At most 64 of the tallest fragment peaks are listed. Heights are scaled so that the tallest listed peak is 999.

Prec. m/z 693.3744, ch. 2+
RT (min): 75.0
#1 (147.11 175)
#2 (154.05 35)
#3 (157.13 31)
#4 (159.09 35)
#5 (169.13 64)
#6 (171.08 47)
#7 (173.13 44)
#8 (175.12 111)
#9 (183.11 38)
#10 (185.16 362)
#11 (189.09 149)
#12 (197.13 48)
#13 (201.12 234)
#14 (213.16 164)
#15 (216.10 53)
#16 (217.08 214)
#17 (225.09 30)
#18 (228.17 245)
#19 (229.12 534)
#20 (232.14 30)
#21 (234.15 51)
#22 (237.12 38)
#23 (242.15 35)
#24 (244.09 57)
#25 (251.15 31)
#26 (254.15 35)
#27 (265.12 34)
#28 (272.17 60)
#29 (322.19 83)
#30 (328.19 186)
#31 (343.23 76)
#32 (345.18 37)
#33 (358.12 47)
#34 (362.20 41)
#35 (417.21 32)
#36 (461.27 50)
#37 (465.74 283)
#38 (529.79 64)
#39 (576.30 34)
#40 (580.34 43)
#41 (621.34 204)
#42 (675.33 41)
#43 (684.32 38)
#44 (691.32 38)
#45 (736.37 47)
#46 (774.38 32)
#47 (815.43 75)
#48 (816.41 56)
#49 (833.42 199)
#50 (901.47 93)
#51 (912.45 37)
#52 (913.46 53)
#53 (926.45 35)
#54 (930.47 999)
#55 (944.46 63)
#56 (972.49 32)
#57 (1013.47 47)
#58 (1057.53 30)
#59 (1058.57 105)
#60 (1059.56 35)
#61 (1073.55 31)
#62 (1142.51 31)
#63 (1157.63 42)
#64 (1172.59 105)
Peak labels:
  175.12 y1+
  322.19 y2+
  621.34 y5+
  736.37 y6+
  833.42 y7+
  417.21 y7++
  930.47 y8+
  465.74 y8++
  1058.57 y9+
  529.79 y9++
  1157.63 y10+
  229.12 b2+
  328.19 b3+
  201.12 a2+
  228.17 int(VK)
Candidate sequences:
* VEVKPPDGLEFR (confidence 0.99)
Precursor error: -0.6 ppm; Matched intensity: 52%; Bond coverage: 8 of 11; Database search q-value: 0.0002; Order not fixed by the main ion series: V1-E2, G8-E10

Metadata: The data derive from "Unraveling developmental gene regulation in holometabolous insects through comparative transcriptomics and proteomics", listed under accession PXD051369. Taxon: Bombyx mori. Sample conditions: material: whole animal; time: egg, freshly laid (white); stage: egg. Enzymatic digestion was performed using trypsin. Data were collected with HCD fragmentation on Orbitrap Exploris 480.